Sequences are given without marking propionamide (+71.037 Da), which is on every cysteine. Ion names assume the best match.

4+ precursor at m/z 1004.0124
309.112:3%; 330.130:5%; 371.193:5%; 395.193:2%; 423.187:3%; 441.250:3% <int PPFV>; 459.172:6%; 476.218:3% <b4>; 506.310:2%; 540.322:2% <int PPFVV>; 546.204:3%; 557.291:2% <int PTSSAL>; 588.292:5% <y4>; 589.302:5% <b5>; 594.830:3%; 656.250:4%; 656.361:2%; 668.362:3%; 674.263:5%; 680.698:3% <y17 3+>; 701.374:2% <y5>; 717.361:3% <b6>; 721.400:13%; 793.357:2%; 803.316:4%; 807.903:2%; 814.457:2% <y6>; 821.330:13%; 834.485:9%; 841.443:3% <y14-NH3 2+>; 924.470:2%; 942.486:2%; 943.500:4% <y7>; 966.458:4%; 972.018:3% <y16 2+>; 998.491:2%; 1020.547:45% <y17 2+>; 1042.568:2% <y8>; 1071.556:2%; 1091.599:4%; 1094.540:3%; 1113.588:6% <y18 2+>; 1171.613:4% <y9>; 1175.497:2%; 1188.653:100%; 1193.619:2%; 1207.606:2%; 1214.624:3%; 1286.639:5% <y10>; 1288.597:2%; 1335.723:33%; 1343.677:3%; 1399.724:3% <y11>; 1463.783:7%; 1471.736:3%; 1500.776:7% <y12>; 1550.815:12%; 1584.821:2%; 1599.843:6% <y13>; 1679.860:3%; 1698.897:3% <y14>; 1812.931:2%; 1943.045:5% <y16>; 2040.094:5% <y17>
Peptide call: STCLLQPTSSALVNATEWPPFVVTLDEVELIHFER
Confidence: 0.99
Also possible: -
Elemental formula: C182H282N44O56S
Intensity explained: 31%
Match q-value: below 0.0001
Protein: FACT complex subunit SPT16 (SUPT16H, Q9Y5B9)
Location: 813-847
Measured neutral mass: 4012.020 Da
Order not shown by the fragments: S1-L4, P7-E17, P20-F21, H32-R35

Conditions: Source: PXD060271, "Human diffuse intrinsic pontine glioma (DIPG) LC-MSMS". This sample is of Homo sapiens origin. The peptides come from proteins digested with trypsin. Instrument and fragmentation method: Q Exactive HF, HCD.